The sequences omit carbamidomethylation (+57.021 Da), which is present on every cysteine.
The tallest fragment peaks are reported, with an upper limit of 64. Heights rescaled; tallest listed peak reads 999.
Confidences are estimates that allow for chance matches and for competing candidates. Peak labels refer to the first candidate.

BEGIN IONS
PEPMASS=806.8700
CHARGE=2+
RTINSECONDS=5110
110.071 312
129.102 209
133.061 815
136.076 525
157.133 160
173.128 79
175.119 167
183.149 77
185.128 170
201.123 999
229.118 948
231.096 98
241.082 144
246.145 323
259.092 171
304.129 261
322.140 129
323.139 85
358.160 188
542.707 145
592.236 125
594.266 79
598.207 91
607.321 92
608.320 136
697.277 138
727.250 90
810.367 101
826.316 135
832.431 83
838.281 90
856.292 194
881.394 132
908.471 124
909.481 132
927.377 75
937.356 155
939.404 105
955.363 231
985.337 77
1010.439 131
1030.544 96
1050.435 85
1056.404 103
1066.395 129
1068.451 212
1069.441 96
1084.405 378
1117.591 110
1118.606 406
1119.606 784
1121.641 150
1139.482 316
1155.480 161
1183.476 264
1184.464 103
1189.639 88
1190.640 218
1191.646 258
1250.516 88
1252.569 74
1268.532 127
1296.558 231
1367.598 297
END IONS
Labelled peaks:
133.061  y1
246.145  y2
229.118  b2
358.160  b3
1084.405  b9
542.707  b9^2
1183.476  b10
592.236  b10^2
1296.558  b11
1367.598  b12
1066.395  b9-H2O
201.123  a2
1056.404  a9
1155.480  a10
110.071  immonium H
Interpretation: VEEEDDTEHVLALN, probability 95%
Mods: none; Precursor mass error: -0.6 ppm; Explained intensity: 41%; Termini: one end was not made by the enzyme

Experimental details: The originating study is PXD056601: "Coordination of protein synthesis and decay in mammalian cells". Source organism: Mus musculus. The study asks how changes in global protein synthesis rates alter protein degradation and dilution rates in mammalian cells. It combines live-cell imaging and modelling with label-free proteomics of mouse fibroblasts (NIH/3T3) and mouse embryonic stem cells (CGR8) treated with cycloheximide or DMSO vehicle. Protease used: trypsin. Spectra were acquired by HCD fragmentation; the instrument was Orbitrap Exploris 480.